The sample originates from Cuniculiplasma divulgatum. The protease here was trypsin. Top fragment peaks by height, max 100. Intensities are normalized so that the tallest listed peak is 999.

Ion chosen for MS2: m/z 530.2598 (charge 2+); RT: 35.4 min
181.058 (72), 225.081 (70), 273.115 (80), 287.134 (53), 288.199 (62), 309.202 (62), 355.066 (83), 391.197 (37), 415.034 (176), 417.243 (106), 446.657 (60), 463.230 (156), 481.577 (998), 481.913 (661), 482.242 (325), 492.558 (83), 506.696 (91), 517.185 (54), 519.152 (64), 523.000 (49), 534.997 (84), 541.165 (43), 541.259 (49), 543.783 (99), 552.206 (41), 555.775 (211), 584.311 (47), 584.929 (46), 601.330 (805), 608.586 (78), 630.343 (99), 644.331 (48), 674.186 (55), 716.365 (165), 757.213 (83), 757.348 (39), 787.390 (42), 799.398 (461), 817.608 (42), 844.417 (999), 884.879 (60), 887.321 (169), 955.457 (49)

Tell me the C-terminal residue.
R, arginine.

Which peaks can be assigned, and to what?
y(2) at 288.199, y(3) at 417.243, y(5) at 601.330, y(6) at 716.365, y(7) at 787.390, y(8) at 844.417, b(3) at 273.115, y(5)-NH3 at 584.311, y(9)-NH3 at 955.457

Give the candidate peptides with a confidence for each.
SQGADPSELR [0.99]

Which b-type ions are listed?
b3.

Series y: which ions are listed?
y2, y3, y5, y6, y7 and y8.

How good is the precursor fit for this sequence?
Calculated m/z 530.2569 implies an error of +5.5 ppm.